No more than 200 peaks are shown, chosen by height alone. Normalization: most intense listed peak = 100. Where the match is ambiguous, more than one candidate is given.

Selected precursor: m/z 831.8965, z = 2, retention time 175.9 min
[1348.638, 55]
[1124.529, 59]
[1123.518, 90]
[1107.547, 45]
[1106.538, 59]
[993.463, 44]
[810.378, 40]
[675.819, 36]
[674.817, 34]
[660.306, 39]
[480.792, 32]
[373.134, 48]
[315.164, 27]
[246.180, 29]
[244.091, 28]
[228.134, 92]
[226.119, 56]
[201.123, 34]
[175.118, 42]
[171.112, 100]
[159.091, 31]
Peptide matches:
1. VAGSPQGWADFWDVK (90%)
Modified residues: none
Monoisotopic mass: 1661.7838 Da
Error: -3.2 ppm
Share of listed intensity explained: 56%
Bond coverage: 5 of 14
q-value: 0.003
Source protein: Probable binding protein component of ABC transporter (PA0602, Q9I5T6)
Position in protein: 136-150
Species: Pseudomonas aeruginosa
Observed mass: 1661.778 Da
Residues the ladder does not order: V1-A2, P5-Q6, G7-D13, V14-K15
Matched peaks: [(159.091, "imm(W)"), (171.112, "b(2)"), (226.119, "internal-PQ"), (228.134, "b(3)"), (246.180, "y(2)"), (315.164, "b(4)"), (674.817, "y(11)^2+"), (1123.518, "y(9)"), (1124.529, "y(9) 13C"), (1348.638, "y(11)")]

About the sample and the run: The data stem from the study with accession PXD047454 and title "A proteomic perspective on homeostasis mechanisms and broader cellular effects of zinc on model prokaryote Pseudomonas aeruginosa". Material from Pseudomonas aeruginosa PAO1 was analysed. The sample: material: cells; medium: M9 minimal medium; time: 16 h (mid-log phase). Enzyme: trypsin. These spectra were measured on Q Exactive.